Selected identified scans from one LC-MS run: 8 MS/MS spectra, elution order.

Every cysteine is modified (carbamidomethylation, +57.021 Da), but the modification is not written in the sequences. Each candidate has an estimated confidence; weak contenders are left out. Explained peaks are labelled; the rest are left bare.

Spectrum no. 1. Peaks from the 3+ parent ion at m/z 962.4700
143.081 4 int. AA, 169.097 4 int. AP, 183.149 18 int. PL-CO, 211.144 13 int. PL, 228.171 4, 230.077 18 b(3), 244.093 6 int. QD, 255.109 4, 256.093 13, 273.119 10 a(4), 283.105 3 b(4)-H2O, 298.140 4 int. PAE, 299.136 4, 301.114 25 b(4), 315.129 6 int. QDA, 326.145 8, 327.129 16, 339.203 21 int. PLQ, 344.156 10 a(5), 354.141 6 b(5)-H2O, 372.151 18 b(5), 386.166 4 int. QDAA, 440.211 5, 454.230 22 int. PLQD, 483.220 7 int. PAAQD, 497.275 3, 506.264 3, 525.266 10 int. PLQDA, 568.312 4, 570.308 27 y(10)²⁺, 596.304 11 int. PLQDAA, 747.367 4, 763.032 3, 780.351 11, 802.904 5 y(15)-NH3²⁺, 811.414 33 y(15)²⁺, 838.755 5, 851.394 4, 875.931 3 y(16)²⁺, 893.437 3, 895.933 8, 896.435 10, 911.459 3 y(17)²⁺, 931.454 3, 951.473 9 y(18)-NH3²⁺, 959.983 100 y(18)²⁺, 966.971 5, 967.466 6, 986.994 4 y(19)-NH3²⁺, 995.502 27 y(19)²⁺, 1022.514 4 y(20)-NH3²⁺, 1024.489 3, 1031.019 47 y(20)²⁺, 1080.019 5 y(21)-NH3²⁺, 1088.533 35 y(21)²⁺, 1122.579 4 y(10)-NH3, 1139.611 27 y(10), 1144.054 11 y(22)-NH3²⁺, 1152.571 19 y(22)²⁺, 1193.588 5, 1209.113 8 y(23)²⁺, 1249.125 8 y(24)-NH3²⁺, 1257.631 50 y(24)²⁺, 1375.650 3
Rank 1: GGDAAPLQDAAPAEPAAQDAPCPASRRPK (probable, 90%)
Bond coverage: 13 of 28

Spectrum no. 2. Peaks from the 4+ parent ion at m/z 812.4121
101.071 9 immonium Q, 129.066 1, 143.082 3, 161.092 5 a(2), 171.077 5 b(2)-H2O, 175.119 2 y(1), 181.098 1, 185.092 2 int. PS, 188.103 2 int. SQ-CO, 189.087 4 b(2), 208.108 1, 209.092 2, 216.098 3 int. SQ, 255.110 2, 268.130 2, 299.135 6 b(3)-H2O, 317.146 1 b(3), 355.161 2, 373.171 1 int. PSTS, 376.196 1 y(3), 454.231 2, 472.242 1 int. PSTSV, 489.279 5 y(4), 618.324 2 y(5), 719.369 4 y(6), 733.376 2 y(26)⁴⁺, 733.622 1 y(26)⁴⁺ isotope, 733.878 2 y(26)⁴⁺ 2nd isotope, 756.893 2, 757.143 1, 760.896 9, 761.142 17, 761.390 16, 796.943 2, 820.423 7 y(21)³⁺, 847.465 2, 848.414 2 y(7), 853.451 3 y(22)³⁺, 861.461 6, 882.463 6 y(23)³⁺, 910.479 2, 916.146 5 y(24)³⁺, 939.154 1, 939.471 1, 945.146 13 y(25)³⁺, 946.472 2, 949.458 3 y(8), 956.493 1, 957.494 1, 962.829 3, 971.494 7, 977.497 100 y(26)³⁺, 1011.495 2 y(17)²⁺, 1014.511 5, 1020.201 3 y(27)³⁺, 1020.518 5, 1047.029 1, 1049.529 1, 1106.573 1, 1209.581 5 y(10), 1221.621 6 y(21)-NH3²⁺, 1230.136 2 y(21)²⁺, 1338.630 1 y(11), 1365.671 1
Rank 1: TSQPSTSVPLARPLRTSEEPYTETELNSR (secure, 99%)
Bond coverage: 17 of 28

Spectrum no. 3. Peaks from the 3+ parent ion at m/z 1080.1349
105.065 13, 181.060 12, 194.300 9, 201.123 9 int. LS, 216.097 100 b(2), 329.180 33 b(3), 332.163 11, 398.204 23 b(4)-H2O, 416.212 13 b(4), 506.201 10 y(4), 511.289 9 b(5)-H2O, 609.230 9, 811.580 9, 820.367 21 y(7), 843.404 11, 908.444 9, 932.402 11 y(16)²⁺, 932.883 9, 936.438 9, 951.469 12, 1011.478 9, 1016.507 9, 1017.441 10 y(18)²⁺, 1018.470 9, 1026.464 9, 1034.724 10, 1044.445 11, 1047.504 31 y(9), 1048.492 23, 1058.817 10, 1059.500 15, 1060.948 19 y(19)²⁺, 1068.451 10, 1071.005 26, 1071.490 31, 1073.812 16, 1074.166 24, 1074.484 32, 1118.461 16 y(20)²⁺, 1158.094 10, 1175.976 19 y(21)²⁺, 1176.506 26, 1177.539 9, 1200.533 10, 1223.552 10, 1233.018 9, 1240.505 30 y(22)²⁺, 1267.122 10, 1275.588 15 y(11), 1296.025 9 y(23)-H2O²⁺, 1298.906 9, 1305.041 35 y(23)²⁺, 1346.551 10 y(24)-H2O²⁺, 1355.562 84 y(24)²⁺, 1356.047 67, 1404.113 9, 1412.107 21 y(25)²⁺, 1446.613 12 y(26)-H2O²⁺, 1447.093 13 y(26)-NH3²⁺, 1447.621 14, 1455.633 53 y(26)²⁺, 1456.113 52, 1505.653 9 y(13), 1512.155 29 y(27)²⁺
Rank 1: SQLSLTEEDDSGINDEDDVENLGKEDEDK (secure, 99%)
Bond coverage: 16 of 28

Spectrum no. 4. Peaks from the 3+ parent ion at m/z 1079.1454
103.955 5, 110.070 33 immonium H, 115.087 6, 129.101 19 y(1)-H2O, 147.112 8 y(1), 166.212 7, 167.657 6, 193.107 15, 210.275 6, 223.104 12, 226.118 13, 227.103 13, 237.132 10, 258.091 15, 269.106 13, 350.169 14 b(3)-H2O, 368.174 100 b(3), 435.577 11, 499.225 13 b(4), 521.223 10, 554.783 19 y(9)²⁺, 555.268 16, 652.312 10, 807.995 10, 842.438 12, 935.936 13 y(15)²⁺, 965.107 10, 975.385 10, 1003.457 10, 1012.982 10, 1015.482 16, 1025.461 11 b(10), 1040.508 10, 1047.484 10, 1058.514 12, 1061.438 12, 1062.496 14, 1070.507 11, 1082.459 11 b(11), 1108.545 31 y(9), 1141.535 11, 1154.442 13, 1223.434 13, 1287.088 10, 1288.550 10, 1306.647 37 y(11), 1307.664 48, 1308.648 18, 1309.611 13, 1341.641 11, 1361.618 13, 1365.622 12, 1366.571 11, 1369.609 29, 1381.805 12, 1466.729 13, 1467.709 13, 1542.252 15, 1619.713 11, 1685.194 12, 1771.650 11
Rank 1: MVHMPDSLGGGPEGPCFCPTPCNLTRYGK (probable, 90%)
Bond coverage: 8 of 28

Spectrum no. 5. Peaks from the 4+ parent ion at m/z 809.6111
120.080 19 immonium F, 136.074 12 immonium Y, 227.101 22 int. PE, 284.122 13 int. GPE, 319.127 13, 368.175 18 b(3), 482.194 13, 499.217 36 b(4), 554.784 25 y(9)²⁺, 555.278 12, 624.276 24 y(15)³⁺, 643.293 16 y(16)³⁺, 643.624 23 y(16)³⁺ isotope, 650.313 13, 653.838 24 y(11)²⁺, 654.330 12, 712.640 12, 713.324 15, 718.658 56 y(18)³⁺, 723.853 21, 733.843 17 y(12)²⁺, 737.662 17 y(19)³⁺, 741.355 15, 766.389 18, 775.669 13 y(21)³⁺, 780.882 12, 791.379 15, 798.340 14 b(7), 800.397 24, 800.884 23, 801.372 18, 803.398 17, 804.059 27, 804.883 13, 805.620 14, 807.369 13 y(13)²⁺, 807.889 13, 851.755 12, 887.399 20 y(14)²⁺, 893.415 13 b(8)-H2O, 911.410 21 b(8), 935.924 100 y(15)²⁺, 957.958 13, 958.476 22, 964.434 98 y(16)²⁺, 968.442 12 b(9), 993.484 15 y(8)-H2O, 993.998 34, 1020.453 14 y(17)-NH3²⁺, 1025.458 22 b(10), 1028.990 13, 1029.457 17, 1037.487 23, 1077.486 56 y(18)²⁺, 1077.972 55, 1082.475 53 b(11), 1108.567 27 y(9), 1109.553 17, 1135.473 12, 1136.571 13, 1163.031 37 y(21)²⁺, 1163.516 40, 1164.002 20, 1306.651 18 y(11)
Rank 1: MVHMPDSLGGGPEGPCFCPTPCNLTRYGK (secure, 99%)
Bond coverage: 14 of 28

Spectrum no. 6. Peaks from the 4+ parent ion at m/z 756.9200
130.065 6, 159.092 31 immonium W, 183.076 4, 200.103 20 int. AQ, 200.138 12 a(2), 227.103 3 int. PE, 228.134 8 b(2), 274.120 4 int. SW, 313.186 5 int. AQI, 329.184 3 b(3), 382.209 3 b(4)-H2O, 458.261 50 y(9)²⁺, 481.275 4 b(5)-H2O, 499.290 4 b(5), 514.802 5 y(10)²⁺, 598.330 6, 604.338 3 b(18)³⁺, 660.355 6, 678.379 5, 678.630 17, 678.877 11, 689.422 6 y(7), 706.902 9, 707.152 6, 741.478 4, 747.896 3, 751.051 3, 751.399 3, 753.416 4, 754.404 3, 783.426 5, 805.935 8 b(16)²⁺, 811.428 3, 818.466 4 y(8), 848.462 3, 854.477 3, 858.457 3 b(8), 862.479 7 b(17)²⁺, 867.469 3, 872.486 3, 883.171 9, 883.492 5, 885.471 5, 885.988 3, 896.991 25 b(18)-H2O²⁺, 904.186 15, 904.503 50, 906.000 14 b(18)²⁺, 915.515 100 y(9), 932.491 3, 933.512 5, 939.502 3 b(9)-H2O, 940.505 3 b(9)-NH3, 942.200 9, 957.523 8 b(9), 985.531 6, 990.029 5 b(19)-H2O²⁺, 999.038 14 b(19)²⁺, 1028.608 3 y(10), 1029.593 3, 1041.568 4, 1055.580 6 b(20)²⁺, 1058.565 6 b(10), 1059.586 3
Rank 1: NITAVCKAVTGKPAAQISWIPEGSILATK (probable, 90%)
Bond coverage: 13 of 28

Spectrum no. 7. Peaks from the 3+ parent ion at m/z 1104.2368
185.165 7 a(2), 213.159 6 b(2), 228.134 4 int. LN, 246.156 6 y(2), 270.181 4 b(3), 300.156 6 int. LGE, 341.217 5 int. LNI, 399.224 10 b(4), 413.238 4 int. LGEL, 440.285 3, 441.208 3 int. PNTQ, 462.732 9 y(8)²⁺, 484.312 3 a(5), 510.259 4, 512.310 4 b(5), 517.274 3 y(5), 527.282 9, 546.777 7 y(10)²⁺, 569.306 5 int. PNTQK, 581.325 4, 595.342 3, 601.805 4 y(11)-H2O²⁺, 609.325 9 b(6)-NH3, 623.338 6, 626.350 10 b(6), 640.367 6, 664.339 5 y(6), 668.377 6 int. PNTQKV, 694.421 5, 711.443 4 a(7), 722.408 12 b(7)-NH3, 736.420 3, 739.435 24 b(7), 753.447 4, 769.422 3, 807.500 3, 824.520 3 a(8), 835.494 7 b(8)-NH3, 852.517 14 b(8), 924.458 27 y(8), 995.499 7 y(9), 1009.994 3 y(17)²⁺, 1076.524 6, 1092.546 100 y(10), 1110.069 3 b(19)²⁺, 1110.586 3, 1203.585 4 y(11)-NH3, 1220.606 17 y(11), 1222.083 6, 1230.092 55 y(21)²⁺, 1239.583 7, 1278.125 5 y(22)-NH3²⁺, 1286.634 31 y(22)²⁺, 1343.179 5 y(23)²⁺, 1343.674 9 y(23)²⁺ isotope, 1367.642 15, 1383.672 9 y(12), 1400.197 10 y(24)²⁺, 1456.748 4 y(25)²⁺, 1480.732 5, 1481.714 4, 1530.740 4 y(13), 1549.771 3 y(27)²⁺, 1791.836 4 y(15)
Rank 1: VLGELNILPNTQKVTCFYQPAPYFAAEAR (secure, 99%)
Bond coverage: 18 of 28

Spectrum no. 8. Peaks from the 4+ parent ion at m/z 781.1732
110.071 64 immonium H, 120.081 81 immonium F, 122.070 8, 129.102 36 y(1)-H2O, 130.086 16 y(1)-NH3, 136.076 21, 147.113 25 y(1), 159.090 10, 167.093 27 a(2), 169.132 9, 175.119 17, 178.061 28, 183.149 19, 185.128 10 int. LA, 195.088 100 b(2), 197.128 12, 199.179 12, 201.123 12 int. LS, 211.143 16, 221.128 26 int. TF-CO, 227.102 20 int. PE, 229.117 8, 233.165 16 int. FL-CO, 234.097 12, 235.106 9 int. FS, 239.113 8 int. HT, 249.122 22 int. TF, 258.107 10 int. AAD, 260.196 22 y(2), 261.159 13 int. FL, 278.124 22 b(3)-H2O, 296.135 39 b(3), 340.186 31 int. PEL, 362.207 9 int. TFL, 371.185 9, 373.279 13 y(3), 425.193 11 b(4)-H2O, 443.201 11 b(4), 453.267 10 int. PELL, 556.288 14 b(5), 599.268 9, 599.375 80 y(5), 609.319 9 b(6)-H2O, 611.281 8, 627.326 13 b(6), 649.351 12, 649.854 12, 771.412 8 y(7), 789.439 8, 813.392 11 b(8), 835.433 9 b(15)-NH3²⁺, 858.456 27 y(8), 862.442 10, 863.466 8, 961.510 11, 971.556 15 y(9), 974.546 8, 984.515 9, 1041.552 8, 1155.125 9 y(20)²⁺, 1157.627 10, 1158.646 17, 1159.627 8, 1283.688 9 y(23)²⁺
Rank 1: GHTFLAADFSQIELRILTHLSGDPELLK (probable, 90%)
Bond coverage: 13 of 27

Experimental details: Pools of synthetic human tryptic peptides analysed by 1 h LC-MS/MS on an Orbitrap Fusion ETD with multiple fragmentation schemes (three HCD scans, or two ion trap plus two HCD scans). Recorded for this sample: run type: standard. The data were collected using HCD fragmentation. Material: synthetic peptides.